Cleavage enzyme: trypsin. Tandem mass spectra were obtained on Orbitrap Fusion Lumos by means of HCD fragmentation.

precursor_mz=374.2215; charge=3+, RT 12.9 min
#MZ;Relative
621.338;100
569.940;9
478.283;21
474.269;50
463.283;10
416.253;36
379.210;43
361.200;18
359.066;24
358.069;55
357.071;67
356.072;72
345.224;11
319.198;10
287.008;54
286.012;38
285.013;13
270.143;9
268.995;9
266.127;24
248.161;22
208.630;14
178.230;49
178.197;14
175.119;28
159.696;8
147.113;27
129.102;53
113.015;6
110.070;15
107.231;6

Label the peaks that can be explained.
129.102 y1-H2O, 379.210 b3, 416.253 y4, 147.113 y1, 266.127 b2, 248.161 y2, 478.283 b4, 361.200 b3-H2O, 110.070 imm. H, 208.630 y4++, 319.198 y3, 270.143 int. PAT

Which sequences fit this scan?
{"HQIVQVPATK": "near certain, 99%"}

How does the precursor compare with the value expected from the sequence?
By calculation the m/z is 374.2206, which means an error of +2.3 ppm.

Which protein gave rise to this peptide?
Small ribosomal subunit protein uS8c (rps8, Q1XDI7, Pyropia yezoensis), residues 22 to 31 (not unique: other genes encoding it, 1).

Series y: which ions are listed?
y1, y2, y3 and y4.